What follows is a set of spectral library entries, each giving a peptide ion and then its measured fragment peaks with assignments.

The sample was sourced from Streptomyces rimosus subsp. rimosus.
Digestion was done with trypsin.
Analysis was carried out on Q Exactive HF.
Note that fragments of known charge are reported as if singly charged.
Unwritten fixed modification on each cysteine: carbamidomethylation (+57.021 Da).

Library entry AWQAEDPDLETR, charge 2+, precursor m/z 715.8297
99.06 115
101.07 288 immonium Q
110.07 350
120.08 170
128.06 41
129.10 86
132.08 85
136.08 42
159.09 69 immonium W
175.12 216 y1
183.08 52
185.09 47
187.09 189
200.10 63 int(QA)
217.08 86 int(ED-CO)
230.13 186 a2
245.08 49 int(ED)
251.15 43
258.13 280 b2
274.19 68
276.17 117 y2
346.13 91
355.21 127
359.17 74
386.18 106 b3
419.21 126
457.22 41 b4
468.30 45
470.21 44
488.22 53
518.30 195 y4
539.33 81
553.26 47
589.31 61
603.29 149
676.39 112
730.38 999 y6
740.39 54
740.39 50
746.41 91
747.41 119
777.44 75
803.45 90
827.37 72
845.40 150 y7
860.50 46
878.49 86
898.41 109
907.51 150
940.51 53
942.49 45
967.47 178
971.50 217
974.44 169 y8
979.53 52
1011.49 87
1029.55 57
1045.48 382 y9
1155.53 115 y10-H2O
1156.52 140 y10-NH3
1173.54 163 y10
1365.69 317
1411.71 50
1893.87 73
Estimated confidence: 99%

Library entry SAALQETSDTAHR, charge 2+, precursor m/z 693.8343
101.07 95 immonium Q
101.42 58
106.04 182
110.07 236 immonium H
159.08 304 b2
168.79 62
175.12 275 y1
182.42 63
191.08 173
191.10 144
193.96 62
215.81 63
230.11 530 b3
232.56 62
272.17 75
294.15 64
335.15 72 y6-NH3^2
363.14 197
373.51 68
484.26 103 y4
492.19 111
503.43 65
514.23 78 y9-NH3^2
520.59 96
596.23 74
628.37 172
629.37 999
630.35 449
636.24 90
676.34 181
759.71 74
787.37 252 y7
916.41 379 y8
977.02 87
1044.46 219 y9
1145.10 80
1157.55 135 y10
Estimated confidence: 99%

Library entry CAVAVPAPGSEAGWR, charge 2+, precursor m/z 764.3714
110.07 43
120.08 16
129.07 12 int(AG)
129.10 30
130.07 15
133.04 47 a1
136.08 34
141.07 15
141.10 13 int(PA-CO)
143.12 15 int(AV-CO)
159.09 79 immonium W
169.10 26 int(PA)
169.13 15 int(VP-CO)
170.06 28
171.11 27 int(AV)
173.13 17
175.12 51 y1
197.13 13 int(VP)
204.08 52 a2
204.11 30
226.12 13 int(APG)
232.08 130 b2
240.10 22
240.13 34
242.15 27 int(AVA)
272.17 18
298.12 30
303.11 14
303.15 33 a3
311.17 52
331.14 330 b3
341.22 14 int(AVAV)
374.19 24 a4
385.19 21
402.18 288 b4
430.20 26 y8^2
456.23 22
473.26 29 a5
489.26 29 y4
501.25 21 b5
625.35 23
691.36 29
702.36 25
726.39 27
750.42 17
806.38 16
825.46 14
842.39 14 y8-NH3
859.41 55 y8
860.42 17
874.48 13
930.46 28
937.43 12
938.56 17
1010.47 30 y10-NH3
1020.46 13
1027.50 999 y10
1029.49 16
1126.57 75 y11
1148.52 80
1197.61 93 y12
1212.50 18
1213.53 19
1296.67 21 y13
Estimated confidence: 99%

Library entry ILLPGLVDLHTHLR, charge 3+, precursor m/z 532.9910
110.07 497 immonium H
112.09 62 immonium R-NH3
115.09 65
120.08 286
129.10 221
130.07 74
136.08 206
141.10 68
143.12 110 int(GL-CO)
147.11 211
155.08 299 int(PG)
157.13 116
158.09 69 y1-NH3
159.09 59
169.10 90
169.13 282
171.11 118 int(GL)
175.12 718 y1
183.15 56
185.09 59
185.13 147
187.07 77
191.09 77
197.13 126
199.18 767 a2
201.09 75
201.12 73 int(DL-CO)
213.09 65
227.18 646 b2
229.12 57 int(DL)
240.13 108
245.08 64
248.16 76
256.17 99
258.11 116
258.15 158
268.17 414 int(LPG)
276.16 238
288.20 180 y2
322.19 82
339.24 64
348.17 64
367.24 66 int(PGLV)
388.73 66 y6^2
391.18 122
418.25 139
425.26 106 y3
482.26 198 int(PGLVD)
515.28 60
516.25 219
526.31 210 y4
566.81 188
602.34 175
663.37 273 y5
752.45 150
764.46 123
776.46 276 y6
891.48 424 y7
893.51 59
990.55 199 y8
1160.66 356 y10
1239.70 130 y11-H2O
1257.71 999 y11
1403.74 311
Estimated confidence: 99%

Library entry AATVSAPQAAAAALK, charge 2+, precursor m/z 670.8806
101.07 53 immonium Q
115.09 49 a2
129.10 56 y1-H2O
143.08 89 b2
147.11 77 y1
157.13 92
169.10 72
173.13 134
175.12 79
185.13 133
187.11 101
199.11 43
201.12 73
212.10 52
215.10 126
226.12 318 b3-H2O
230.11 45
242.15 62
244.13 187 b3
244.17 124
270.14 52
272.12 199
297.16 128 int(APQ)
297.19 119
314.17 159
323.21 42
325.19 121 b4-H2O
327.13 99
341.22 999
343.20 45 b4
366.18 146
368.19 61 int(APQA)
384.19 61 int(SAPQ)
394.21 45
402.27 60 y4
412.22 90 b5-H2O
426.20 68
439.23 56 int(PQAAA)
440.21 50
465.25 72
473.31 57 y5
483.26 56 b6-H2O
510.27 74 int(PQAAAA)
543.28 54
581.31 111
610.37 306
615.39 61 y7
652.34 50
656.36 106
681.41 156
694.39 58
767.40 61
784.42 156
809.47 104
840.50 808 y9
893.41 45
897.51 127
911.53 137 y10
922.55 56
998.56 523 y11
1097.64 54 y12
1126.62 89
1241.64 70
1339.71 127
Estimated confidence: 99%